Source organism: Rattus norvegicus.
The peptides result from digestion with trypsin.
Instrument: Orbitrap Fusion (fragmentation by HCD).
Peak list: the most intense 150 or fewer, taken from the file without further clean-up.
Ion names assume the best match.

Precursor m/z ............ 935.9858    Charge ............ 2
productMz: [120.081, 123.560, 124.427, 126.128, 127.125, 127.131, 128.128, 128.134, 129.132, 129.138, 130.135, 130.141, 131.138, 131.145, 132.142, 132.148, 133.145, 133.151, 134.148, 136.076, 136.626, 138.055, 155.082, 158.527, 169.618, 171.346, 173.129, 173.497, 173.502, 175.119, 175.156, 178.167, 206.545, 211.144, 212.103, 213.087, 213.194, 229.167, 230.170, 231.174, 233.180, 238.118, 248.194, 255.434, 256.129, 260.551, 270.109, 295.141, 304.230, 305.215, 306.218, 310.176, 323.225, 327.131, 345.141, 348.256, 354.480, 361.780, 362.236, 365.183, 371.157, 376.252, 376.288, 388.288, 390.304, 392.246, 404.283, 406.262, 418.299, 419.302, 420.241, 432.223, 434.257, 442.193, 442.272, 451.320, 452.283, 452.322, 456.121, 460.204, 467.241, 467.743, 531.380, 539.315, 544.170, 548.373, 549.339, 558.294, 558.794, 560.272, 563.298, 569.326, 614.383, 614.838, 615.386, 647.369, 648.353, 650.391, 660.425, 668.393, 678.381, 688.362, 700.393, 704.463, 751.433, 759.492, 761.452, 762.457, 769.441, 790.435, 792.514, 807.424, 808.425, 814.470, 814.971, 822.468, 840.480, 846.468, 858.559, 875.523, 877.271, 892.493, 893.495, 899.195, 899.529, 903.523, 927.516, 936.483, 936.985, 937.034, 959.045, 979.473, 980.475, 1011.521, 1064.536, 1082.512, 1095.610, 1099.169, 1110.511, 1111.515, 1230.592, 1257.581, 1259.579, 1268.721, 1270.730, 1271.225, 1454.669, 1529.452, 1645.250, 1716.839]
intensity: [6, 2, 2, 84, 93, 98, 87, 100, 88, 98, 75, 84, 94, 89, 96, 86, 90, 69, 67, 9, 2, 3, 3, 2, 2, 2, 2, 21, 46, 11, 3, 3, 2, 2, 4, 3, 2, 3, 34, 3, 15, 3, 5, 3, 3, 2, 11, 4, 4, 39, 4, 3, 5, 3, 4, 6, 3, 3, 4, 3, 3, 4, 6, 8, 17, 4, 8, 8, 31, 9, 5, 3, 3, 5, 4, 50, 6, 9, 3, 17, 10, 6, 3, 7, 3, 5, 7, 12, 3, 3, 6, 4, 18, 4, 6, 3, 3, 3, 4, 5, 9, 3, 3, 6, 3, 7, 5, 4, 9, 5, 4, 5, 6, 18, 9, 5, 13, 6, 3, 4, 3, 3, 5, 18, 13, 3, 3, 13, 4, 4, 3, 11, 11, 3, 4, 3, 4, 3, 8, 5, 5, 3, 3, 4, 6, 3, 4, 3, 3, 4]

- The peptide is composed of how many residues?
  Peptide length = 10 residues.

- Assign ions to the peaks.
  120.081: immonium F
126.128: reporter
127.125: reporter
127.131: reporter
128.128: reporter
128.134: reporter
129.132: reporter
129.138: reporter
130.135: reporter
130.141: reporter
131.138: reporter
131.145: reporter
132.142: reporter
132.148: reporter
133.145: reporter
133.151: reporter
134.148: reporter
136.076: immonium Y
305.215: cleaved tag
306.218: cleaved tag 13C
390.304: a1
418.299: b1
419.302: b1 13C
451.320: y1
452.322: y1 13C
549.339: b2
614.383: y2
615.386: y2 13C
650.391: a3
678.381: b3
761.452: y3
762.457: y3 13C
807.424: b4
892.493: y4
979.473: b6
980.475: b6 13C
1064.536: y6
1082.512: a7
1110.511: b7
1111.515: b7 13C
1257.581: b8

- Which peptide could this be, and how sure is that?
  (+304.21)-LMEEGDMFYK(+304.21), 99%